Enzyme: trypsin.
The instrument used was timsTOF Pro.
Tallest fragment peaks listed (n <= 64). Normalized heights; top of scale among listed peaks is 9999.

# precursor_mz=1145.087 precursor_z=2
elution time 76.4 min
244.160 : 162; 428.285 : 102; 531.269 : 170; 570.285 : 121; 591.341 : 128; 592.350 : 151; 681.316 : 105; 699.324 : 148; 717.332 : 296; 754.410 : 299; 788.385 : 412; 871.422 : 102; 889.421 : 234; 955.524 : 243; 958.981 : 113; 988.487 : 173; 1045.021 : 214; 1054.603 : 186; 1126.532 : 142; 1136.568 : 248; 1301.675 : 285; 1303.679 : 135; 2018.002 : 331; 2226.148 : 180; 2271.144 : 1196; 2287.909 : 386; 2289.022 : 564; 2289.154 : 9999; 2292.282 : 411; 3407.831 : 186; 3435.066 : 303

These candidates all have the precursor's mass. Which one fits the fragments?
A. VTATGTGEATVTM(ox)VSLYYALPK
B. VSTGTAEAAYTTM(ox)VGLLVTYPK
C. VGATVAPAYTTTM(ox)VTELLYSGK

(A)
Count the b and y ions that match: 11 for A, 2 for B and 0 for C.

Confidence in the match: 0.99
Marked peaks: 244.160 y2, 428.285 y4, 531.269 b6, 570.285 b7-H2O, 591.341 y5, 699.324 b8-H2O, 717.332 b8, 754.410 y6, 889.421 b10, 958.981 y18++, 988.487 b11, 1045.021 y20++, 1136.568 parent-NH3++, 1301.675 y11, 2018.002 y19, 2289.154 parent